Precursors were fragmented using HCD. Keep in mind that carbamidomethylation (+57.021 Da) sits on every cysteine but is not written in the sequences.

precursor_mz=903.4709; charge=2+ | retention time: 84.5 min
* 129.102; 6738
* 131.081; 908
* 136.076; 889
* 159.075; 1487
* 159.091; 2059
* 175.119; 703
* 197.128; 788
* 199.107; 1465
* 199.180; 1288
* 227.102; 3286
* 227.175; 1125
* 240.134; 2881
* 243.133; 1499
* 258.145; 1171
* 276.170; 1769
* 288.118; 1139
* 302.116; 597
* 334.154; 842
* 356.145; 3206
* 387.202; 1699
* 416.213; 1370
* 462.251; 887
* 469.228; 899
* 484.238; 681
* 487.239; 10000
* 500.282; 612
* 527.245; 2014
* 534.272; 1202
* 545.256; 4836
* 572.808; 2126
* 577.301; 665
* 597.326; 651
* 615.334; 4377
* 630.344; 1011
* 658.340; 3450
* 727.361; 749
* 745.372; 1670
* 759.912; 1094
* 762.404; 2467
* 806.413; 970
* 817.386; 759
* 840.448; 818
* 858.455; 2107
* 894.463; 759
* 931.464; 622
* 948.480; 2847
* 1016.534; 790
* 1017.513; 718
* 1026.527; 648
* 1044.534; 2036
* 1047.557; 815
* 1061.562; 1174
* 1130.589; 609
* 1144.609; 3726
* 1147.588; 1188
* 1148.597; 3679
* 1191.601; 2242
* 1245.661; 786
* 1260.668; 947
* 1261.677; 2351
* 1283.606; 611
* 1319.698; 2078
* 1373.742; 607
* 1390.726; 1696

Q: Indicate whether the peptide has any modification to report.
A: No modification to report.

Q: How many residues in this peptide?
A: Number of residues: 15.

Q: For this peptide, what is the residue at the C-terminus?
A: L/I (leucine or isoleucine).

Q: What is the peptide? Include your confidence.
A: SAEKEISLWFKPEEL (99%)

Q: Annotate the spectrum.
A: a2 = 131.081; b2 = 159.075; imm W = 159.091; PE-CO internal = 199.107; PE internal = 227.102; EK-H2O internal = 240.134; y2-H2O = 243.133; EK internal = 258.145; FK internal = 276.170; b3 = 288.118; WF internal = 334.154; PEE internal = 356.145; SLW internal = 387.202; b4 = 416.213; WFK internal = 462.251; y4-H2O = 469.228; KPEE internal = 484.238; y4 = 487.239; ISLW internal = 500.282; b5-H2O = 527.245; SLWF internal = 534.272; b5 = 545.256; y5-H2O = 597.326; y5 = 615.334; a6 = 630.344; b6 = 658.340; b7-H2O = 727.361; b7 = 745.372; y12++ = 759.912; y6 = 762.404; b8-H2O = 840.448; b8 = 858.455; prec-H2O++ = 894.463; y7 = 948.480; a9 = 1016.534; b9-H2O = 1026.527; b9 = 1044.534; y8 = 1061.562; y9-H2O = 1130.589; y9 = 1148.597; b10 = 1191.601; y10 = 1261.677; b11 = 1319.698; y11 = 1390.726

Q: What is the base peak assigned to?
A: The peak at m/z 487.239 is assigned to y4, which represents the last 4 residues (PEEL), charge 1+.

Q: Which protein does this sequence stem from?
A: Nucleoside diphosphate kinase B (NME2, P22392), residues 125 to 139.

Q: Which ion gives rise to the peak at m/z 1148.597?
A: The ion y9 gives the peak at m/z 1148.597; it corresponds to the last 9 residues (SLWFKPEEL), charge 1+.

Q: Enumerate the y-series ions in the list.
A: y4, y5, y6, y7, y8, y9, y10, y11 and y12.